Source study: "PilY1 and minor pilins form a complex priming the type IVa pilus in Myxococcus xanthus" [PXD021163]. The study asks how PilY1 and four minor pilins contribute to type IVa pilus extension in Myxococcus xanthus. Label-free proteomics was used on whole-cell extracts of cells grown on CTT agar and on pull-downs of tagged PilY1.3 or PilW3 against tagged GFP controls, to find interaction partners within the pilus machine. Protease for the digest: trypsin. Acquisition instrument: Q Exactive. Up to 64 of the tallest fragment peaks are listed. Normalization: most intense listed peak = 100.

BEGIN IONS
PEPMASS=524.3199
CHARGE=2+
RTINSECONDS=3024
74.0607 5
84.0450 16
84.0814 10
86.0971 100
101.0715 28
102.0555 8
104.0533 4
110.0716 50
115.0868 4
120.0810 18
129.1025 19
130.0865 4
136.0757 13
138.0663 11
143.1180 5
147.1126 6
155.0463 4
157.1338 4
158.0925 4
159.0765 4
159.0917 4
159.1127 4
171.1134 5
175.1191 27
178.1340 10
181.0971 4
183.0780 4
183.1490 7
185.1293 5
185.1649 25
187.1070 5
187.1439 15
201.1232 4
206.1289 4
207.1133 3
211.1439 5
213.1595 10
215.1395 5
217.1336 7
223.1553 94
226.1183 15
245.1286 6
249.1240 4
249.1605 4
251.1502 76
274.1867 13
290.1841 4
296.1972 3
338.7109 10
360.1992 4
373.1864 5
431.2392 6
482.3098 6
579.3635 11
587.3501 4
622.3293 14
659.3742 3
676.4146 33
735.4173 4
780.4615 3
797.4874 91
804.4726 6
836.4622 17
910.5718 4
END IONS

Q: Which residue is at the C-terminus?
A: R, that is, arginine.

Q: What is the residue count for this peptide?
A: Its length is 9 residues.

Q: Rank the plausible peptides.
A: HLPLLAEVR 0.99

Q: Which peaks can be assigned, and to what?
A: 84.05 (imm(E-H2O)); 86.10 (imm(L/I)); 102.06 (imm(E)); 110.07 (imm(H)); 157.13 (internal-LA-CO); 158.09 (y(1)-NH3); 175.12 (y(1)); 183.15 (internal-LP-CO); 185.13 (internal-LA); 211.14 (internal-LP); 223.16 (a(2)); 251.15 (b(2)); 274.19 (y(2)); 587.35 (y(5)); 780.46 (y(7)-NH3); 797.49 (y(7)); 910.57 (y(8))